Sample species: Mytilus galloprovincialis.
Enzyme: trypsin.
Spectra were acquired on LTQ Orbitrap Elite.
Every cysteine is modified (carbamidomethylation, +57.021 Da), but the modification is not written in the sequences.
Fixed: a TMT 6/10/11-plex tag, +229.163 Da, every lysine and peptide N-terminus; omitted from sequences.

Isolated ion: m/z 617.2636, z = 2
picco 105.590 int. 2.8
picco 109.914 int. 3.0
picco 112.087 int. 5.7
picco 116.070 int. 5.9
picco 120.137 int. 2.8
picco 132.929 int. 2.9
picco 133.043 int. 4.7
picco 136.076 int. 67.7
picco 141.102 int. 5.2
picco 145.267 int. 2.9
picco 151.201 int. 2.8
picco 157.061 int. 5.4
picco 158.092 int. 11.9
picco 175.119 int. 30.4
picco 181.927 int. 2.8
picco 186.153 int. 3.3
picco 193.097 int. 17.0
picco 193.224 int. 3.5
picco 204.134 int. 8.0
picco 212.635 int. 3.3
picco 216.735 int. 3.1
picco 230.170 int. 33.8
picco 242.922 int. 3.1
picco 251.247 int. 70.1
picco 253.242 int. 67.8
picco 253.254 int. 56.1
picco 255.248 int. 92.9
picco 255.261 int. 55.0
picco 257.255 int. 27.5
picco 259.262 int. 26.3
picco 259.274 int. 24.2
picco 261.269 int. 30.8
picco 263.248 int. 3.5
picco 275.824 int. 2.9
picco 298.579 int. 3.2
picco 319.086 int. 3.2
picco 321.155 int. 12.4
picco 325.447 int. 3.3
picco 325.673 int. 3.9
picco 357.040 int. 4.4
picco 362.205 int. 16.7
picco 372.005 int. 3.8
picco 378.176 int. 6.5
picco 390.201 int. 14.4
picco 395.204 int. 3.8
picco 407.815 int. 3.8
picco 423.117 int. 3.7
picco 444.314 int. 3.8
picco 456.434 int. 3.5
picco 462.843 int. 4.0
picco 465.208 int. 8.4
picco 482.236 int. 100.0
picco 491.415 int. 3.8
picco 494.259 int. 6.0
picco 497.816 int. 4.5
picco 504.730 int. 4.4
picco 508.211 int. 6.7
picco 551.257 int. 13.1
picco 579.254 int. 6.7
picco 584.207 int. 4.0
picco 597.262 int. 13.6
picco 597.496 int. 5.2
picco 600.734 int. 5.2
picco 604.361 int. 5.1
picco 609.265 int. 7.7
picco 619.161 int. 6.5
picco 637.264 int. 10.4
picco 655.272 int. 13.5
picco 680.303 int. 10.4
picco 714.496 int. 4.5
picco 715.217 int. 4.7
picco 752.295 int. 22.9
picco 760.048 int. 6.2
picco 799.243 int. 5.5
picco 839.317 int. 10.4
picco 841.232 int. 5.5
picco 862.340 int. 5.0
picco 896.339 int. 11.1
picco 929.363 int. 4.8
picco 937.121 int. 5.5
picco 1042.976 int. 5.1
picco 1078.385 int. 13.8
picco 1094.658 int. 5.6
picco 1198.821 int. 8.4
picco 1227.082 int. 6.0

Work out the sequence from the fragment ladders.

Precursor (2+) at m/z 617.2636: neutral mass 1232.513 Da.

y-ion ladder, read starting at the C-terminus, from H2O plus a proton (19.018):
y1 175.119: +156.101 = R
y3 395.204: +220.085 = tentatively G + Y, order unknown
y4 482.236: +87.032 = S
y5 597.262: +115.026 = possibly D
The last y ion falls 636.26 short of MH+, which corresponds to a stretch that the mass alone does not identify

From a start of one proton (1.007), the b ions read from the N-terminal end:
b1 390.201: +389.194 = C(+57.02) with the terminal +229.16
b3 637.264: +247.063 = tentatively C(+57.02) + S, order unknown
b4 752.295: +115.031 = possibly D
b5 839.317: +87.022 = S
b6 896.339: +57.022 = G
From the last b ion up to MH+ less water: 319.17 = tentatively R + Y, order unknown

b 896.339 plus y 175.119 differs from the neutral mass plus two protons by 163.07 = Y

The steps fix C[gap 247.063][gap 115.031]SGYR, where a mass stands for residues that they leave open.

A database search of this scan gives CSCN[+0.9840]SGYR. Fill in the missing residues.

247.063 = SC[+57.0215] (calculated 247.063)
115.031 = N[+0.9840] (calculated 115.027)
Total: 1232.512 Da calculated, 1232.513 Da from the precursor.

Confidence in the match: 99%
Ion assignments:
482.236,y4
136.076,imm Y
230.170,tag ion
175.119,y1
752.295,b4
362.205,a1
390.201,b1
597.262,y5
321.155,y2-NH3
158.092,y1-NH3
896.339,b6
637.264,b3
839.317,b5
465.208,y4-NH3
609.265,a3
579.254,y5-H2O
378.176,y3-NH3
112.087,imm R-NH3
133.043,imm C(cam)
395.204,y3